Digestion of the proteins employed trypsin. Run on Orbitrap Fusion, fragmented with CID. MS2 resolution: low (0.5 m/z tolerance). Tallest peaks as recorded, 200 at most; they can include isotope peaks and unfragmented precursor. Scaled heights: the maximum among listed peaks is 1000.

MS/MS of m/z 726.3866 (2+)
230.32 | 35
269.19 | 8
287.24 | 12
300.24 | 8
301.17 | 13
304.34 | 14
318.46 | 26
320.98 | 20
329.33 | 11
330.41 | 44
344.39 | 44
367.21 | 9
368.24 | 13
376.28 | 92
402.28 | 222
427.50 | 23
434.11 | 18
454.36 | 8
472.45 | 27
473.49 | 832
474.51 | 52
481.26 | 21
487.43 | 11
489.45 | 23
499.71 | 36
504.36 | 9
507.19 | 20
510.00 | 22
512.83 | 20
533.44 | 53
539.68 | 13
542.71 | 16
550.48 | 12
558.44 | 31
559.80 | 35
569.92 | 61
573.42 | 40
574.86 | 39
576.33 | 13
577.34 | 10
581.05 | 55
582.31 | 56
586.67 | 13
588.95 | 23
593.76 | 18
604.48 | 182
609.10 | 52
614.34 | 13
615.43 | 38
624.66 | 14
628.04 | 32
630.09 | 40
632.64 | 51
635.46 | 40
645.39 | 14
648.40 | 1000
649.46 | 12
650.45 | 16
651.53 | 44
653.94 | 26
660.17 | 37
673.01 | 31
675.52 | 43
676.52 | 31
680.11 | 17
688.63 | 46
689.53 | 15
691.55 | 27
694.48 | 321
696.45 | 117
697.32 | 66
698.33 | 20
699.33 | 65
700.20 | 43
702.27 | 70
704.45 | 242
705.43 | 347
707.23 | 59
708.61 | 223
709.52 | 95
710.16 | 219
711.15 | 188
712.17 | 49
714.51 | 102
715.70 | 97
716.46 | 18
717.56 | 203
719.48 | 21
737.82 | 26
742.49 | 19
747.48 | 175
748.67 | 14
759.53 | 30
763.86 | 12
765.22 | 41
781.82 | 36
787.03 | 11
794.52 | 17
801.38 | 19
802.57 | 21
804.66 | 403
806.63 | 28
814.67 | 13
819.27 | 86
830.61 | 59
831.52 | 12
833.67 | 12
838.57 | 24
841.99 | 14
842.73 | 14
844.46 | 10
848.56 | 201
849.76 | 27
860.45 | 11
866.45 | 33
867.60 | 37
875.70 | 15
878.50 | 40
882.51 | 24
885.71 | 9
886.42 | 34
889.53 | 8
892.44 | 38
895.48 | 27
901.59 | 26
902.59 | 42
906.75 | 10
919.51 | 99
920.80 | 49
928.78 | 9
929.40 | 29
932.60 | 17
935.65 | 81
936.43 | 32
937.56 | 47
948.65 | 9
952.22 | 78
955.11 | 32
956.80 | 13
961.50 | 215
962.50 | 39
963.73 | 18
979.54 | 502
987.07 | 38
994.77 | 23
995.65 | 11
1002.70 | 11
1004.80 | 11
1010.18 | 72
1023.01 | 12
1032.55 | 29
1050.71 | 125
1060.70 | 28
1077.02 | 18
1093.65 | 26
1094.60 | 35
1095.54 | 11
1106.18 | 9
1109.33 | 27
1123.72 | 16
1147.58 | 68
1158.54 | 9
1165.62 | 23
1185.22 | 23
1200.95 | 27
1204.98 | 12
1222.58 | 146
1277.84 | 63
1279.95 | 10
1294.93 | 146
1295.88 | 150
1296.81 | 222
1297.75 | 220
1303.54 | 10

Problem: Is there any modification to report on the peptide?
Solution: Yes, as follows: a TMT 6/10/11-plex tag on the N-terminus and a TMT 6/10/11-plex tag on K9.

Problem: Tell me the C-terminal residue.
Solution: It is lysine (K).

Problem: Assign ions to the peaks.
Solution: 376.28 y1 +K(tmt); 473.49 y2 +P; 604.48 y3 +M; 705.43 y4 +T; 804.66 y5 +V; 919.51 y6 +D; 1050.71 y7 +M; 1165.62 y8 +D; 402.28 b2 +(tmt)-GD; 533.44 b3 +M; 648.40 b4 +D; 747.48 b5 +V; 848.56 b6 +T; 979.54 b7 +M; 901.59 y6-H2O; 902.59 y6-NH3; 1032.55 y7-H2O; 1147.58 y8-H2O; 961.50 b7-H2O; 717.56 precursor-H2O++; 474.51 y2 13C; 649.46 b4 13C; 748.67 b5 13C; 962.50 b7-H2O 13C

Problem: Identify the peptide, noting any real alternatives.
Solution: {"(tmt)-GDMDVTMPK(tmt)": 0.99}

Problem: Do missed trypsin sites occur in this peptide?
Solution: Missed sites: 0.

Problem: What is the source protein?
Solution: AHNAK nucleoprotein (Ahnak, E9Q616), residues 1781 to 1789.

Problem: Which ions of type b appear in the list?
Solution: b2, b3, b4, b5, b6 and b7.